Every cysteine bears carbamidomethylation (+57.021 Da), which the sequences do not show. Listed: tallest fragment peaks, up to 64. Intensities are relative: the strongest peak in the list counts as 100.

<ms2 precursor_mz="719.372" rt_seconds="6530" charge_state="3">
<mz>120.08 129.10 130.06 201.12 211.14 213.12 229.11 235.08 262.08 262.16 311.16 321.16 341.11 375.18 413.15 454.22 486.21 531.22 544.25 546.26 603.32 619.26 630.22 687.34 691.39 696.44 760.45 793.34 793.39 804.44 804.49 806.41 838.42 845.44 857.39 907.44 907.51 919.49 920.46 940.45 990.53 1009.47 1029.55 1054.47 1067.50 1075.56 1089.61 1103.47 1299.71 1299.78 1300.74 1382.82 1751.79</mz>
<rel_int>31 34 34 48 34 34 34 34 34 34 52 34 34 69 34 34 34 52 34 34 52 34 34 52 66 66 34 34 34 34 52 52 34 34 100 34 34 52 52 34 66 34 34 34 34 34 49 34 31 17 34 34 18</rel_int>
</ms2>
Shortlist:
  (-17.03)-QGGLGSM(+15.99)NIPLVADLTQSISR | 0.85
  another sequence or form | 0.15
Modifications: cyclisation to pyroglutamate on the N-terminus and oxidation on M7 | Monoisotopic mass: 2155.0943 Da | Intensity explained: 23% | Measured neutral mass: 2155.094 Da
Assigned peaks: 262.16 y2, 691.39 y6, 919.49 y8, 990.53 y9, 1089.61 y10, 1299.71 y12, 857.39 b9, 1067.50 b11, 321.16 b4-H2O, 793.39 b9-CH4SO

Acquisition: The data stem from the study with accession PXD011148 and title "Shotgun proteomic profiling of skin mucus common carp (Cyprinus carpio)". Organism: Cyprinus carpio. The study examines how common carp skin mucus proteins change after exposure to the ciliate parasite Ichthyophthirius multifiliis. Fish were exposed by cohabitation with naturally infected gourami, and their skin mucus was sampled at 1 and 9 days post-exposure, alongside non-exposed controls (3 fish per group). Recorded for this sample: material: skin mucus; treatment: non-exposed control; group: non-exposed control. The protease used was trypsin. Instrument: TripleTOF 5600.